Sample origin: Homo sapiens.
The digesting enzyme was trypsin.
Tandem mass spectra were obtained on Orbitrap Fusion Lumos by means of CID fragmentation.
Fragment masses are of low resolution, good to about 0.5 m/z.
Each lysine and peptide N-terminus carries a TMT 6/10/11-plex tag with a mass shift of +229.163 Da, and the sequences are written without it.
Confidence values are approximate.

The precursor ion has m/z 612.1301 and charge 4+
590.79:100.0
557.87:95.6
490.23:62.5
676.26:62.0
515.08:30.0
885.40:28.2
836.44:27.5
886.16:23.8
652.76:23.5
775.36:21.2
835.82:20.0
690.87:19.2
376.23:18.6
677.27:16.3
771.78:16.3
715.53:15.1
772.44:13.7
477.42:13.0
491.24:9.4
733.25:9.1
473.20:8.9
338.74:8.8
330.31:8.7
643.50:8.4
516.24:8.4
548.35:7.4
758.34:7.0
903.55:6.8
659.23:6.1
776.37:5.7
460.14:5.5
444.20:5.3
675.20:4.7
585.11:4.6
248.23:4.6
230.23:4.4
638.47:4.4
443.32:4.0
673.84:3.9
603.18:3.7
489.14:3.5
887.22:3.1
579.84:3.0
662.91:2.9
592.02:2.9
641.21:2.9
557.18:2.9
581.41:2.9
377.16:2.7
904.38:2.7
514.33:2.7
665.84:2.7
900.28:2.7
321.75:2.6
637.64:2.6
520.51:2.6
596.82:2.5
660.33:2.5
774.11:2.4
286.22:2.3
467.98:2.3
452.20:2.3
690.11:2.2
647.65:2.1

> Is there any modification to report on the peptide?
None to report.

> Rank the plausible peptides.
KKEEQVIQVWNK (confidence 99%)

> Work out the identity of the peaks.
- y1 +K, 376.23
- y2 +N, 490.23
- y3 +W, 676.26
- y3²⁺, 338.74
- y4 +V, 775.36
- y5 +Q, 903.55
- b6²⁺, 715.53
- b6³⁺, 477.42
- b7²⁺ +I, 771.78
- b7³⁺, 515.08
- b8²⁺ +Q, 836.44
- b8³⁺, 557.87
- b9³⁺ +V, 590.79
- b10³⁺ +W, 652.76
- b11³⁺ +N, 690.87
- y2-NH3 or b2²⁺, 473.20
- b9²⁺ or y5-H2O, 885.40
- y1 iso1, 377.16
- y2 iso1, 491.24
- y3 iso1, 677.27
- y4 iso1, 776.37
- y5 iso1, 904.38

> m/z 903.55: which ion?
What appears at m/z 903.55 is y5, namely the last 5 residues (QVWNK), charge 1+.

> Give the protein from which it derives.
Protein PRRC2C (PRRC2C, Q9Y520), residues 1700 to 1711.

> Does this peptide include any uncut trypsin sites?
The peptide has 2, after K1 and K2.